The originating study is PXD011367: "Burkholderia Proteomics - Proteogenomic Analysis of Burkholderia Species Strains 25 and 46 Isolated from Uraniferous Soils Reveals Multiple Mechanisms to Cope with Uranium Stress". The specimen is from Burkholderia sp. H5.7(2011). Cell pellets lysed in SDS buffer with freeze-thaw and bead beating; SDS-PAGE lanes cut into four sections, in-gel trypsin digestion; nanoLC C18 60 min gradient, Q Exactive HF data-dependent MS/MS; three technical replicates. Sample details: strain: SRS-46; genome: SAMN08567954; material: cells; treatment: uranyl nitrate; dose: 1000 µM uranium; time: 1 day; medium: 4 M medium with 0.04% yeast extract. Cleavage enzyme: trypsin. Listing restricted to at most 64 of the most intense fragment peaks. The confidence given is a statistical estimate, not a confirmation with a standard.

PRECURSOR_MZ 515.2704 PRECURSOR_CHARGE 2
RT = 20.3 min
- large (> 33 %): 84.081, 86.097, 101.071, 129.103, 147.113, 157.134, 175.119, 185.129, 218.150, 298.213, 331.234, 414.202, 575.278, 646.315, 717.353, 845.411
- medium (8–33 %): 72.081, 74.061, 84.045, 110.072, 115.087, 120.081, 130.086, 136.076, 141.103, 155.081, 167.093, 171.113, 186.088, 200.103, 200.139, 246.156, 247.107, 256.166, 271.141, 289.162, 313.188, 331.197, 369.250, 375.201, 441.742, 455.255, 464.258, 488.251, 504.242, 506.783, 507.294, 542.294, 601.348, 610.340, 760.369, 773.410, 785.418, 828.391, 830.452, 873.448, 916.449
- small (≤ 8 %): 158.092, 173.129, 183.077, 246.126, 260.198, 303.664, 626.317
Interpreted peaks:
| m/z | ion |
|---|---|
| 84.045 | imm E-H2O |
| 86.097 | imm L/I |
| 101.071 | imm Q |
| 157.134 | a2 |
| 158.092 | y1-NH3 |
| 175.119 | y1 |
| 185.129 | b2 |
| 200.103 | int. AQ |
| 246.156 | y2 |
| 271.141 | int. AQA |
| 313.188 | b3 |
| 375.201 | y3 |
| 414.202 | y8-H2O^2+ |
| 504.242 | y4 |
| 575.278 | y5 |
| 646.315 | y6 |
| 717.353 | y7 |
| 828.391 | y8-NH3 |
| 845.411 | y8 |
| 916.449 | y9 |
Peptide call: LAQAAAEEAR [99%]
PTMs: none
Chemical formula: C42H72N14O16
Calculated monoisotopic mass: 1028.5251 Da
Intensity explained: 50%
Order not shown by the fragments: none